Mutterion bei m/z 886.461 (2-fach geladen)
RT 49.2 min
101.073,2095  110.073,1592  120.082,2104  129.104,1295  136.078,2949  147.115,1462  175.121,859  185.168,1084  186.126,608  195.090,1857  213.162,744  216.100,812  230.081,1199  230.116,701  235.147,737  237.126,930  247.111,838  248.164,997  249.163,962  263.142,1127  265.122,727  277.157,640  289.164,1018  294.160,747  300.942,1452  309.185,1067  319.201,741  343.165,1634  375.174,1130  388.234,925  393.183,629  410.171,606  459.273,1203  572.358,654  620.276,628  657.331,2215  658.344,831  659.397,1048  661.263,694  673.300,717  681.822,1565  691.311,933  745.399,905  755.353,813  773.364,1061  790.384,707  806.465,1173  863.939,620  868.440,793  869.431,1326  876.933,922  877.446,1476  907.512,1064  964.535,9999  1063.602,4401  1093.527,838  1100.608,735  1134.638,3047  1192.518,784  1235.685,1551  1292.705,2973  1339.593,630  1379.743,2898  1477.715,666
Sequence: YTQSGTAVGTFSLAVNR - almost certain, 99%
Formula: C77H122N22O26
Monoisotopic mass: 1770.8901 Da
Bond coverage: 15 of 16
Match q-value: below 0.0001
Measured neutral mass: 1770.907 Da
Residues the ladder does not order: Y1-T2
Peak identities:
- y1, 175.121
- y2, 289.164
- y3, 388.234
- y4, 459.273
- y5, 572.358
- y6, 659.397
- y7, 806.465
- y8, 907.512
- y9, 964.535
- y10, 1063.602
- y11, 1134.638
- y12, 1235.685
- y13, 1292.705
- y14, 1379.743
- b2, 265.122
- b3, 393.183
- y15-18^2+, 745.399
- b2-18, 247.111
- b3-18, 375.174
- b6-18, 620.276
- b7-18, 691.311
- b8-18, 790.384
- a2, 237.126
- int. QS, 216.100
- int. TQ, 230.116
- imm. Q, 101.073
- imm. F, 120.082
- imm. Y, 136.078

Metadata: Sample conditions: material: bacterial cells; medium: meat simulation medium; time: exponential growth phase. Proteins were subjected to digestion with trypsin. Setup: Q Exactive HF-X, HCD.